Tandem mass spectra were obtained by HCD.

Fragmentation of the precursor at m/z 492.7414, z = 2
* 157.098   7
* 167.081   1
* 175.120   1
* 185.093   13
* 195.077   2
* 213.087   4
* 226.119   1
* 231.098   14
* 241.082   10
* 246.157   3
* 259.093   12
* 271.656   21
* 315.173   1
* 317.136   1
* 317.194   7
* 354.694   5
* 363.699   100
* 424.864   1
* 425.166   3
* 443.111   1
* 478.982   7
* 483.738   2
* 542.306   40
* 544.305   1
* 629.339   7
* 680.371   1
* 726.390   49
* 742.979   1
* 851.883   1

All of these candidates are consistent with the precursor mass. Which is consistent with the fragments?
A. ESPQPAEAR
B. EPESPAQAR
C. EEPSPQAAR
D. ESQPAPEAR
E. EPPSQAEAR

Final answer: C, EEPSPQAAR. Compare the matched b and y ions: 2 for A, 6 for B, 10 for C, 2 for D and 2 for E.

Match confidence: 0.99
Fragment ions:
y_7 2+ 363.699
y_7 726.390
y_5 542.306
y_5 2+ 271.656
a_2 231.098
internal PS 185.093
b_2 259.093
b_2-H2O 241.082
y_6 629.339
internal PS-CO 157.098
y_3 317.194
y_7-H2O 2+ 354.694
y_2 246.157
b_4-H2O 425.166
precursor-H2O 2+ 483.738
internal PQ 226.119
y_1 175.120
y_6 2+ 315.173
internal PS-H2O 167.081